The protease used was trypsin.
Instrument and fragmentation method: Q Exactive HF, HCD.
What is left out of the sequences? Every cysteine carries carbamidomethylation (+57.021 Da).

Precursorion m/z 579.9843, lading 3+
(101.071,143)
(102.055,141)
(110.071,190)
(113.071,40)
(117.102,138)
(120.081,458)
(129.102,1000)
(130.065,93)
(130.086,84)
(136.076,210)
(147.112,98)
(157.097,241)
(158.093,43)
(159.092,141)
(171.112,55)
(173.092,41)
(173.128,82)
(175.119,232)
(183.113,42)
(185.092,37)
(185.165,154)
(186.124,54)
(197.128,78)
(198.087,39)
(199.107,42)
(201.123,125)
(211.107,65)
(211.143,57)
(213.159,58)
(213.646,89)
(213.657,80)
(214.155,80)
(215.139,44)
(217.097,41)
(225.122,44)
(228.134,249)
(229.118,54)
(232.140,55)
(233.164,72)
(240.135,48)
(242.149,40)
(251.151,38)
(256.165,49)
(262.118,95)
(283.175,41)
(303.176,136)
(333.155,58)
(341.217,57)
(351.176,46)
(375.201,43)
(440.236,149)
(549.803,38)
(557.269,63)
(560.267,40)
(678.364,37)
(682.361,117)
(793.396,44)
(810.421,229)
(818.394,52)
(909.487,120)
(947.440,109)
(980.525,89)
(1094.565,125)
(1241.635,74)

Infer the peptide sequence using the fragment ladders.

Converting the precursor at m/z 579.9843 (3+) to neutral mass gives 1736.931 Da.

y ladder as read from the C-terminus, with water plus a proton (19.018) as the base:
y1 175.119: +156.101 = R
y2 303.176: +128.057 = Q
y3 440.236: +137.060 = H
y 682.361: +242.125 = a gap consistent with E + L/I, or K + N
y 810.421: +128.060 = Q
y 909.487: +99.066 = V
y 980.525: +71.038 = A
y 1094.565: +114.040 = N
y 1241.635: +147.070 = F
Last y ion to MH+: 496.30 = a gap that this step does not resolve

The b series goes from the N-terminus, and its starting value is a proton (1.007):
b 157.097: +156.090 = a gap consistent with R, or G + V
b 256.165: +99.068 = V

The complement of y 1241.635 lies 241.15 from b 256.165: a gap consistent with L/I + Q

Together the steps give <156.090>V<241.15>FNAVQ<242.125>HQR, with each open stretch written as its mass.

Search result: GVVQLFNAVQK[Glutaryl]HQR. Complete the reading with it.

The gap of 156.090 is GV, calculated 156.090.
The gap of 241.15 is QL, calculated 241.143.
The gap of 242.125 is K[Glutaryl], calculated 242.127.
Peptide mass: 1736.932 Da (calculated).

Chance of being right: 90%
Ions assigned:
immonium Q	101.071
immonium H	110.071
immonium F	120.081
a2	129.102
b2	157.097
y1-NH3	158.093
int(AV)	171.112
y1	175.119
int(QL-CO)	214.155
int(VQ)	228.134
int(QL)	242.149
b3	256.165
int(FN)	262.118
y2	303.176
int(FNA)	333.155
int(VQL)	341.217
int(LFN)	375.201
y3	440.236
y4	682.361
y5-NH3	793.396
y5	810.421
y6	909.487
y7	980.525
y8	1094.565
y9	1241.635